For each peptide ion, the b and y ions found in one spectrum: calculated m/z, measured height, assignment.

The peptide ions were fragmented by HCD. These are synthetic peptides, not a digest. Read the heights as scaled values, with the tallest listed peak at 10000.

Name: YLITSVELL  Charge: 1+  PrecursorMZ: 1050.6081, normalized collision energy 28
(132.102,800) "y1+"|(245.186,1200) "y2+"|(277.155,9199) "b2+"|(374.229,1500) "y3+"|(390.239,5000) "b3+"|
(491.286,5898) "b4+"|(578.318,3401) "b5+"|(661.377,1100) "y6+"|(677.387,3401) "b6+"|(774.461,700) "y7+"|
(806.429,10000) "b7+"|(919.513,3201) "b8+"

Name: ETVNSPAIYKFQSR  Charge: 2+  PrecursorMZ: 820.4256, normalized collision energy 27
(175.119,278) "y1+"|(231.098,972) "b2+"|(262.151,417) "y2+"|(330.166,555) "b3+"|(390.210,695) "y3+"|
(444.209,695) "b4+"|(531.241,1666) "b5+"|(537.278,1945) "y4+"|(555.309,2639) "y9++"|(598.825,2084) "y10++"|
(655.846,3611) "y11++"|(665.373,1528) "y5+"|(699.331,278) "b7+"|(705.380,3333) "y12++"|(755.904,1528) "y13++"|
(812.415,2778) "b8+"|(828.436,4167) "y6+"|(941.520,1389) "y7+"|(1012.557,833) "y8+"|(1109.610,10000) "y9+"|
(1196.642,2500) "y10+"|(1310.685,1945) "y11+"|(1409.754,417) "y12+"

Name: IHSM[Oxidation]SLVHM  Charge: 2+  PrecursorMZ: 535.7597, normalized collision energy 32
(150.058,400) "y1+"|(251.150,8398) "b2+"|(287.117,10000) "y2+"|(338.182,900) "b3+"|(386.186,1100) "y3+"|
(461.234,800) "b8++"|(479.218,7002) "y8++"|(499.270,300) "y4+"|(572.250,900) "b5+"|(586.302,600) "y5+"|
(685.334,1500) "b6+"|(733.337,700) "y6+"|(784.402,2800) "b7+"|(820.369,6201) "y7+"|(957.428,300) "y8+"

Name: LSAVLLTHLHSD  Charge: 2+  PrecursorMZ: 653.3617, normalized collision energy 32
(134.045,2500) "y1+"|(201.123,5000) "b2+"|(221.077,2375) "y2+"|(272.160,5498) "b3+"|(358.136,4500) "y3+"|
(371.229,5000) "b4+"|(468.251,2625) "y8++"|(471.220,2125) "y4+"|(484.313,1625) "b5+"|(517.785,1500) "y9++"|
(553.304,1750) "y10++"|(596.820,2250) "y11++"|(608.279,4126) "y5+"|(709.326,7627) "y6+"|(822.410,9502) "y7+"|
(835.504,1250) "b8+"|(935.495,10000) "y8+"|(1034.563,2000) "y9+"|(1105.600,3000) "y10+"|(1192.632,2000) "y11+"

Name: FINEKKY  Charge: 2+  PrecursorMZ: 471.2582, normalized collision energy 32
(182.081,1700) "y1+"|(261.160,2200) "b2+"|(310.176,3999) "y2+"|(341.182,1000) "y5++"|(375.203,900) "b3+"|
(397.724,2100) "y6++"|(438.271,3301) "y3+"|(504.245,400) "b4+"|(567.314,1100) "y4+"|(681.357,10000) "y5+"|
(760.435,500) "b6+"|(794.441,2600) "y6+"

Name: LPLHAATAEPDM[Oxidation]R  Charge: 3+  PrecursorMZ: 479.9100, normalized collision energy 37
(175.119,1754) "y1+"|(211.144,702) "b2+"|(266.666,175) "b5++"|(267.621,5088) "y4++"|(302.184,175) "b6++"|
(322.154,8945) "y2+"|(437.181,2808) "y3+"|(461.287,1404) "b4+"|(532.324,1754) "b5+"|(534.234,10000) "y4+"|
(557.751,526) "y10++"|(603.361,1754) "b6+"|(663.277,526) "y5+"|(704.409,1404) "b7+"|(734.314,877) "y6+"|
(775.446,1228) "b8+"|(835.361,526) "y7+"|(906.399,526) "y8+"|(977.436,526) "y9+"